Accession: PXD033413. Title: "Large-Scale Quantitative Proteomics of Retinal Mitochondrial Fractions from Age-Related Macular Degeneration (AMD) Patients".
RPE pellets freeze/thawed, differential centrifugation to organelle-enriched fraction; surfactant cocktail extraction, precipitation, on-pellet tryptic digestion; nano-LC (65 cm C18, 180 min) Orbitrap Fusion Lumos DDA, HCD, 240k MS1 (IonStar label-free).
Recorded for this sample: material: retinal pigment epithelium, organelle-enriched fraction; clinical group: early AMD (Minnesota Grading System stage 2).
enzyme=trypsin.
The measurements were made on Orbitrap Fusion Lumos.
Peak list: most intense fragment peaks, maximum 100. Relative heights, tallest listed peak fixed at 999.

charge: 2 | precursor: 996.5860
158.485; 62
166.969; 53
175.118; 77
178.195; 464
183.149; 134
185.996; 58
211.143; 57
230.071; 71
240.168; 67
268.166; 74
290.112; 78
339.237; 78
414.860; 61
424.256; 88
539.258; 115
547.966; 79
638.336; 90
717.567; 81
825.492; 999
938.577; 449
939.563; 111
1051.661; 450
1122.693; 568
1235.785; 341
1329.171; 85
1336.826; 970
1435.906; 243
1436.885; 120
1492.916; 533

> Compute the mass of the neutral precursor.
Result 1991.157 Da; calc: (m/z − 1.00728) × 2.

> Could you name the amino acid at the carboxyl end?
Arginine (R)

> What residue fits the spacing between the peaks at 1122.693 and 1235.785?
The two peaks differ by 113.092; this matches leucine or isoleucine (L/I), residue mass 113.084.

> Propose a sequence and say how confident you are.
TMGPIGVTLALLPLLQQAR (prob. 99%)

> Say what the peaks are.
ion	m/z
y1	175.118
int(PI-28)	183.149
int(PI)	211.143
int(GPI)	268.166
b3	290.112
b6-18	539.258
b7-18	638.336
y7	825.492
y8	938.577
y9	1051.661
y10	1122.693
y11	1235.785
y12	1336.826
y13	1435.906
y14	1492.916

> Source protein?
Retinol dehydrogenase 5 (RDH5, Q92781), residues 137 to 155.

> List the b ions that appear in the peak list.
b3.

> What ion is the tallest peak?
That's y7 at m/z 825.492, in other words the last 7 residues (PLLQQAR), charge 1+.

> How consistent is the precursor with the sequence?
From the calculated m/z, 996.5874, an error of -1.4 ppm follows.